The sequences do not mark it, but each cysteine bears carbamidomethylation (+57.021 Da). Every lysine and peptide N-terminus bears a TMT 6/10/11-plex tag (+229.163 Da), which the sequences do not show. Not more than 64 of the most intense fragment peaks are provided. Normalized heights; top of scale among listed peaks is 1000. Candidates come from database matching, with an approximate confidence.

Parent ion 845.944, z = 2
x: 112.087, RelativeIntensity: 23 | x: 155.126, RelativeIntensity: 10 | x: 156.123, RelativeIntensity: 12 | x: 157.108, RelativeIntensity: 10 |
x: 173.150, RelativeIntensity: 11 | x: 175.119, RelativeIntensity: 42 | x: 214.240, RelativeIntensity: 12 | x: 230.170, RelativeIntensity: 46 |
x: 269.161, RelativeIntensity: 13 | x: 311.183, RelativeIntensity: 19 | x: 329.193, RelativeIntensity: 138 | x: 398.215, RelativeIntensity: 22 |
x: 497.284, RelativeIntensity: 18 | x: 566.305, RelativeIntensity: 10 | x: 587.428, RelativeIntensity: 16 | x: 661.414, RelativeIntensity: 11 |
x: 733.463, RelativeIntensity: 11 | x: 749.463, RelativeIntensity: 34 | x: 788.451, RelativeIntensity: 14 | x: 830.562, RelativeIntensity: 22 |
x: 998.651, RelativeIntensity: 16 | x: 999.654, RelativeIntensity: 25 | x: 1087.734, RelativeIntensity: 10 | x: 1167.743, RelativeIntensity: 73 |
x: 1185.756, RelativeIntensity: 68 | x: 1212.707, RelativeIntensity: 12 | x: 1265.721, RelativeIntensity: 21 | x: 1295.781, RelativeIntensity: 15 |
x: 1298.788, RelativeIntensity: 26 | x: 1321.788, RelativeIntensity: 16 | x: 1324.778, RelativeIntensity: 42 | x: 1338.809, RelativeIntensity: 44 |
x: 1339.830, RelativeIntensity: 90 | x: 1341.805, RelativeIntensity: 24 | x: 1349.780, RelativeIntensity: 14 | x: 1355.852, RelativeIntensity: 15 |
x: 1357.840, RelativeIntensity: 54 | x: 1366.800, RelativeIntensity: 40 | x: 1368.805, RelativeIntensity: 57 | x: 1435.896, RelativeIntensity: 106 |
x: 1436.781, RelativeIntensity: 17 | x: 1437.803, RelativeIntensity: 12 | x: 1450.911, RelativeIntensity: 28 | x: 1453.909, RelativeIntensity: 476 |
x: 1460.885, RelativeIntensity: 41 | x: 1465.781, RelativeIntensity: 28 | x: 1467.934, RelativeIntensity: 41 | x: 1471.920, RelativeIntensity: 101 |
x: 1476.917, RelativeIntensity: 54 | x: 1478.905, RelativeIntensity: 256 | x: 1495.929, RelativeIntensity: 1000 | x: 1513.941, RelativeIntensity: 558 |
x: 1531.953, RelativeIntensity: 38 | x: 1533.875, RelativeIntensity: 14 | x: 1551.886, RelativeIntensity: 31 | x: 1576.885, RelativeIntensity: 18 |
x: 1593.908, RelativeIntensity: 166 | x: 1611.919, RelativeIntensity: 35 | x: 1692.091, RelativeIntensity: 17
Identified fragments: 112.09 Imm-R-NH3, 157.11 y_1-H2O, 175.12 y_1, 230.17 intact tag, 311.18 y_3-H2O, 329.19 y_3, 398.22 y_4-H3PO4, 497.28 y_5-H3PO4, 587.43 b_1, 830.56 b_3, 998.65 b_5-H3PO4
Likeliest peptide: KSRVS(ph)VS(ph)PGR 85%; something unlisted 15%
Modified residues: phosphorylation on S5 and phosphorylation on S7 | Molecular formula: C60[13C]8H123N19[15N]2O24P2 | Share of listed intensity explained: 9% | Backbone bonds with an ion: 4 of 9 | Protein's organism: Homo sapiens | Measured neutral mass: 1689.873 Da

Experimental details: This sample is of Homo sapiens origin. The sample: strain: iPSC line with NKX2-1 GFP and SFTPC tdTomato reporters; material: iPSC-derived alveolar epithelial type 2 cells; genotype: doxycycline-inducible KRAS G12D in AAVS1; extract: phosphopeptide enrichment; tmt mix: doxycycline vs vehicle. Proteins were cut into peptides with trypsin. Spectra from Q Exactive HF-X. The peak lists were processed by MaxQuant, which moves fragments of known charge to their 1+ m/z.